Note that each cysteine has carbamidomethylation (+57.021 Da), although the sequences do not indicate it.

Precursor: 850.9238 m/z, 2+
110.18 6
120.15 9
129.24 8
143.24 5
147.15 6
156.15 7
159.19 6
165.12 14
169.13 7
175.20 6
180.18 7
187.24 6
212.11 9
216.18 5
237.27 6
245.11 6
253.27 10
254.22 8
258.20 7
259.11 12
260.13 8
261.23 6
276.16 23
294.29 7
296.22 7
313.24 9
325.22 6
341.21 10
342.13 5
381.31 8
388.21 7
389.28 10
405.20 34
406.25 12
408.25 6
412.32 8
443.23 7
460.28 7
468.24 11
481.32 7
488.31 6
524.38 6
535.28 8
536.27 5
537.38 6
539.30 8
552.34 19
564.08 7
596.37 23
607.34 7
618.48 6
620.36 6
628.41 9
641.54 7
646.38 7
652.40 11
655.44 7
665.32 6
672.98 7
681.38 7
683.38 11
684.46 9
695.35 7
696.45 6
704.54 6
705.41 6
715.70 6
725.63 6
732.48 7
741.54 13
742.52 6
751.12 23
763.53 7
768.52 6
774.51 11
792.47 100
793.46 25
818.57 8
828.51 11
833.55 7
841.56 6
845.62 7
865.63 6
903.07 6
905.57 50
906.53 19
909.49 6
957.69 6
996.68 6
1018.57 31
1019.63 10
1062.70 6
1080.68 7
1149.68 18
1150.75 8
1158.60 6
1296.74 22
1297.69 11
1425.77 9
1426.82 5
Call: M[Oxidation]QEFMILPVGASSFK
Estimated probability: 99%
Modified residues: oxidation on M1 | Bonds covered: 13 of 14 | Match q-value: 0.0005 | Protein's organism: Homo sapiens | Peptide ends: one end was not made by the enzyme | Residues whose order the peaks leave open: M1-Q2
Ion assignments:
147.15	y1
294.29	y2
381.31	y3
468.24	y4
539.30	y5
596.37	y6
695.35	y7
792.47	y8
905.57	y9
1018.57	y10
1149.68	y11
1296.74	y12
1425.77	y13
276.16	b2
405.20	b3
552.34	b4
683.38	b5
909.49	b7
129.24	y1-H2O
774.51	y8-H2O
258.20	b2-H2O
259.11	b2-NH3
388.21	b3-NH3
535.28	b4-NH3
665.32	b5-H2O
406.25	b3 isotope
793.46	y8 isotope
906.53	y9 isotope
1019.63	y10 isotope
1150.75	y11 isotope
1297.69	y12 isotope
1426.82	y13 isotope

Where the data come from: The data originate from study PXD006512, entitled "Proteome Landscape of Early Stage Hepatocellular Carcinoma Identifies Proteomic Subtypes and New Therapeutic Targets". organism=Homo sapiens. The protease used was trypsin. Data were collected with HCD fragmentation on Orbitrap Fusion. Fragment masses are of low resolution, good to about 0.5 m/z.